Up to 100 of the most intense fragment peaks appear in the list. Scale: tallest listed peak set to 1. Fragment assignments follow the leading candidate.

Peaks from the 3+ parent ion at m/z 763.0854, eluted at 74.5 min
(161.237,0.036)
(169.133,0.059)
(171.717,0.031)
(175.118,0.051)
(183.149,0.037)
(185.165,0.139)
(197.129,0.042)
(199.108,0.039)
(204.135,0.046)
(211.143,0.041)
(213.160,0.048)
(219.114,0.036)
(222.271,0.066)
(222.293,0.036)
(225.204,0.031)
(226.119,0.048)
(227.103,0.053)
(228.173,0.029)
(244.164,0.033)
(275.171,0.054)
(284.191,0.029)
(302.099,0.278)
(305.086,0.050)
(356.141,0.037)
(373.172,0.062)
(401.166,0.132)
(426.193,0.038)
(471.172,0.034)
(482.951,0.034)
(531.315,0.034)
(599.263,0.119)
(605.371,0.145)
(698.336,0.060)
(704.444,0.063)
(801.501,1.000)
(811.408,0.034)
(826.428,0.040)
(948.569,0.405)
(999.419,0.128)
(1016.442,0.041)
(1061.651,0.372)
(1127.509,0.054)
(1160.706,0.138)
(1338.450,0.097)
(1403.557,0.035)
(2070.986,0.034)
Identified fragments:
ion	m/z
y1+	175.118
y5+	605.371
y6+	704.444
y7+	801.501
y8+	948.569
y9+	1061.651
y10+	1160.706
b3+	302.099
b4+	401.166
b9+	999.419
b10+	1127.509
a4+	373.172
PV-CO internal	169.133
VL-CO internal	185.165
PV internal	197.129
PE-CO internal	199.108
VL internal	213.160
PE internal	227.103
PEED internal	471.172
PEEDK internal	599.263
PEEDKV internal	698.336
Peptide: (fo)-TGDVKPEEDKVLFPVFLGLR [strong]
Chemical formula: C106H167N25O31
Monoisotopic mass: 2286.2260 Da
Error: +3.7 ppm
Protein match: Aminopeptidase (SMACR_00380, A0A8S8ZP02)
Location: 587-606
Taxon: Sordaria macrospora
Measured neutral mass: 2286.234 Da

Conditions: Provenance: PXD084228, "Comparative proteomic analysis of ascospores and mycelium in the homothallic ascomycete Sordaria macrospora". Origin (species): Sordaria macrospora. Sample conditions: genotype: wild type; medium: SWG medium. Proteolysis was carried out with trypsin. Measured on Q Exactive HF (HCD).